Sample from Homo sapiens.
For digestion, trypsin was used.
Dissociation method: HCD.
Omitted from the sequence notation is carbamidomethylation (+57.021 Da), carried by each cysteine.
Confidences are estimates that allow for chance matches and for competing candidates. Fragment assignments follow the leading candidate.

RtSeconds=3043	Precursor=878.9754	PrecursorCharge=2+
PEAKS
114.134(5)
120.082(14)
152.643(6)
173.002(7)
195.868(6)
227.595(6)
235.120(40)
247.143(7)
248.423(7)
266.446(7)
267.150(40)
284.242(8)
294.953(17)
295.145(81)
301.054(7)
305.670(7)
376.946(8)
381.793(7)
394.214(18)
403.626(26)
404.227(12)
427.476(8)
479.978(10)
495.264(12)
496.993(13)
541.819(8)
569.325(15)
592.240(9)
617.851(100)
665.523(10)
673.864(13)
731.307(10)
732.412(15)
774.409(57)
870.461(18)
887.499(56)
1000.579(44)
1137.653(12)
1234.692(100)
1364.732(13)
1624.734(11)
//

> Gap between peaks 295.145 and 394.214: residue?
The gap amounts to 99.069; the matching residue is valine (V) at residue mass 99.068.

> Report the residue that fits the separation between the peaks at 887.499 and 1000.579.
Observed difference: 113.080. Matching residue: leucine or isoleucine (L/I). Residue mass: 113.084.

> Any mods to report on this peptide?
No modification to report.

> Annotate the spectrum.
* 120.082 = imm(F)
* 235.120 = int(PH)
* 247.143 = int(FV)
* 267.150 = a2
* 295.145 = b2
* 394.214 = b3
* 404.227 = y3
* 569.325 = y9 2+
* 617.851 = y10 2+
* 673.864 = y11-NH3 2+
* 774.409 = y6
* 870.461 = b7
* 887.499 = y7
* 1000.579 = y8
* 1234.692 = y10

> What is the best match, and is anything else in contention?
FFVEPHLILQEQTR (99%)

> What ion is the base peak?
m/z 1234.692 corresponds to y10, i.e. the last 10 residues (PHLILQEQTR), charge 1+.

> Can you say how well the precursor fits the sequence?
The calculated m/z equals 878.9727; accordingly, the error equals +3.1 ppm.

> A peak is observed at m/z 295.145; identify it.
The ion observed at m/z 295.145 is b2. It represents the first 2 residues (FF), charge 1+.